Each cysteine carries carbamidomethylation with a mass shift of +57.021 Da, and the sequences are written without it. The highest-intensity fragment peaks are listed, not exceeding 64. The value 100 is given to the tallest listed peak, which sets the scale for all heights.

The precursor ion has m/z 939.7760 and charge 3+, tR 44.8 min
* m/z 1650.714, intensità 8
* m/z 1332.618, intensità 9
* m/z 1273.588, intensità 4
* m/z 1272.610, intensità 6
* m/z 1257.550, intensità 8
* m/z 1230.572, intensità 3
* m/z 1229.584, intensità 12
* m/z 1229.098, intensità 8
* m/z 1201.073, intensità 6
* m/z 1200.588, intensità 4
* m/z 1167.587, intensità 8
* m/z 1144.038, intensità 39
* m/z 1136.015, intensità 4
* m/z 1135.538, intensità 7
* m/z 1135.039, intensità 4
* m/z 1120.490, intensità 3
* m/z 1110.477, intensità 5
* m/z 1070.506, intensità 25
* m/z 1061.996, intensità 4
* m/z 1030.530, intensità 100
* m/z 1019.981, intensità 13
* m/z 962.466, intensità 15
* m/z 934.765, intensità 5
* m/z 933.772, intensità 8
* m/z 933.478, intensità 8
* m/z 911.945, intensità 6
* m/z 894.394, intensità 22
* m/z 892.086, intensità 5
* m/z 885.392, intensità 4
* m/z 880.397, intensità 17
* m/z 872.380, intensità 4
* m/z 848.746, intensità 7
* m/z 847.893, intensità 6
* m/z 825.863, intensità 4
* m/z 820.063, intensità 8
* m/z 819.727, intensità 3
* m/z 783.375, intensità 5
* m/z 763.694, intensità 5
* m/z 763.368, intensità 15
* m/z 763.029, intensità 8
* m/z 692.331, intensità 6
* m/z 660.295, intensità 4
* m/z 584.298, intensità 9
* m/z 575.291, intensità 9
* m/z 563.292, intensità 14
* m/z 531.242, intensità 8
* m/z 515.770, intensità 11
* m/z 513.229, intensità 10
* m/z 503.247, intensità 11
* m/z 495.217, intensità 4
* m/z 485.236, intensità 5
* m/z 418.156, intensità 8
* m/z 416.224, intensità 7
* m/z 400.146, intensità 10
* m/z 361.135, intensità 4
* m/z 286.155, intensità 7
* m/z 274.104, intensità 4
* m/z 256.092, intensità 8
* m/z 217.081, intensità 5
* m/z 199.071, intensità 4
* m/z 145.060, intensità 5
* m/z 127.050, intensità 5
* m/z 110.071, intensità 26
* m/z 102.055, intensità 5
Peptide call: GSESGIFTN(deam)TKESSSHHPGIAEFPSRG (99%)
Mods: deamidation on N9 | Molecular formula: C120H181N35O44 | Theoretical neutral mass: 2816.3002 Da | Precursor error: +2.1 ppm | Intensity explained: 77% | Cleavages seen: 18 of 26 | Species: Homo sapiens | Neutral mass: 2816.306 Da | Stretches of unproven order: G1-S2, S13-H16, G19-I20, P24-G27
Assigned peaks:
y10 1030.530
y21^2+ 1144.038
immonium H 110.071
y20^2+ 1070.506
y18^2+ 962.466
y7 763.368
y5 563.292
y19^2+ 1019.981
a6 503.247
y10^2+ 515.770
b5-H2O 400.146
b6-H2O 513.229
y11^2+ 584.298
y11-H2O^2+ 575.291
p-H2O^3+ 933.772
b5 418.156
y11 1167.587
b6 531.242
y23^2+ 1229.098
b3-H2O 256.092
y9 933.478
b16 1650.714
y24^3+ 848.746
y4 416.224
y21-H2O^2+ isotope 1135.538
y24^2+ 1272.610
y16^2+ 847.893
y17^2+ 911.945
y6 692.331
immonium E 102.055
b2-H2O 127.050
y15^2+ 783.375
b2 145.060
internal SE 217.081
y21-H2O^2+ 1135.039
b3 274.104
b7-H2O 660.295
b4 361.135
internal SE-H2O 199.071
y22^2+ 1200.588
b16^2+ 825.863
b17-H2O^2+ 885.392
y20-NH3^2+ 1061.996

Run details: The sample under study is from Homo sapiens. Recorded for this sample: material: ejaculated spermatozoa. Spectra were acquired by HCD fragmentation.